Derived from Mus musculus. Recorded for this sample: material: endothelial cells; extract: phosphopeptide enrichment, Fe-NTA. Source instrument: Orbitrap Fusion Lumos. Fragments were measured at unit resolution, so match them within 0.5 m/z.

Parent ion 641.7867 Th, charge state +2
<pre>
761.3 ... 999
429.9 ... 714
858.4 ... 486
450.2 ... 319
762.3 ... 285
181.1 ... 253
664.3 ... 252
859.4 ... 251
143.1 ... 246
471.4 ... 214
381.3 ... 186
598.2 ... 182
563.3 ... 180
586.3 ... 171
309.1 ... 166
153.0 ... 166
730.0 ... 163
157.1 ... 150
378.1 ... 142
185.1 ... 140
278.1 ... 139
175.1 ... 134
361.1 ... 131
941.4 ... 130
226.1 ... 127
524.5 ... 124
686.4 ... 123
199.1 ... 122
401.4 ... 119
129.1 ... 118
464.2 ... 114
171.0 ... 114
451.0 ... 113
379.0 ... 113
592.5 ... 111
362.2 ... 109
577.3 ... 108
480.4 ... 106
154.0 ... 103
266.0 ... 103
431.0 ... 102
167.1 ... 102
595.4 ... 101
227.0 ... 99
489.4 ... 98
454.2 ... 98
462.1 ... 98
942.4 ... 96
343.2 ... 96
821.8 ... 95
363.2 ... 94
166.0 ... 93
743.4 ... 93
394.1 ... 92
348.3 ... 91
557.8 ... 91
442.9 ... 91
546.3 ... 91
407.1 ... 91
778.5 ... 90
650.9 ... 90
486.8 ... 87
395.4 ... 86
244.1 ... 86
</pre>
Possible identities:
  ENT(+79.97)PPTLSSTR (secure)
Modifications: phosphorylation on T3
Calculated mass: 1281.5602 Da
Precursor mass error: -1.1 ppm
Intensity explained: 45%
Bond coverage: 8 of 10
Protein match: Ribonucleoside-diphosphate reductase subunit M2 (Rrm2, P11157)
Protein positions: 31-41
Stretches of unproven order: S8-T10
Ion assignments:
761.3  y7
429.9  y8++
858.4  y8
450.2  y4
762.3  y7 13C
664.3  y6
859.4  y8 13C
381.3  y7++
563.3  y5
175.1  y1
941.4  y9-H3PO4
451.0  y4 13C
577.3  y10++
942.4  y9-H3PO4 13C
743.4  y7-H2O
546.3  y5-NH3
407.1  b3-H2O
244.1  b2